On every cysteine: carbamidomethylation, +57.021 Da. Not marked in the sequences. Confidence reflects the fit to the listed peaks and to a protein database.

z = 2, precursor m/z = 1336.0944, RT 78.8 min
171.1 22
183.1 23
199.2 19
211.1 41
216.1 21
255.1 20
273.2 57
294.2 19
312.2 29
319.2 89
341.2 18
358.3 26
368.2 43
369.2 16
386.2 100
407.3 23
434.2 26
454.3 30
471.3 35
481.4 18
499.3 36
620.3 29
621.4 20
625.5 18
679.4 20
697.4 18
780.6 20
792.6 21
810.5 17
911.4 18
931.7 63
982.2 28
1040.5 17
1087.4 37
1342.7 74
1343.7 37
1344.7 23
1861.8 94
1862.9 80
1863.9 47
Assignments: 319.2: y3+ +SGR | 434.2: y4+ +D | 620.3: y5+ +W | 911.4: y7+ +MC | 1040.5: y8+ +E | 1342.7: y11+ +SSQ | 1861.8: y16+ | 931.7: y16++ | 982.2: y17++ +T | 1087.4: y19++ +PL | 171.1: b2+ +IG | 386.2: b4+ +SQ | 499.3: b5+ +L | 810.5: b8+ +PLT | 368.2: b4-H2O+ | 481.4: b5-H2O+ | 792.6: b8-H2O+ | 358.3: a4+ | 471.3: a5+ | 1343.7: y11+ 13C | 1862.9: y16+ 13C
Best candidate: IGSQLPLTPSGYDSSQEMCWDSGR
Estimated probability: 0.99
Modified residues: only the fixed ones
Formula: C112H171N31O41S2
Precursor error: +2.0 ppm
Matched intensity: 65%
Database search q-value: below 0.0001
Organism: Toxoplasma gondii

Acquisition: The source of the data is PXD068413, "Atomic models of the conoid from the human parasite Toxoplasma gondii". The sample was obtained from Toxoplasma gondii. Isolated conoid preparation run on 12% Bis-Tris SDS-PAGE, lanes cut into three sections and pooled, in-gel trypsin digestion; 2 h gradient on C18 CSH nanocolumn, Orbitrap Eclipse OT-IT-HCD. Cleavage enzyme: trypsin. Spectra were acquired on Orbitrap Eclipse. Fragment masses are of low resolution, good to about 0.5 m/z.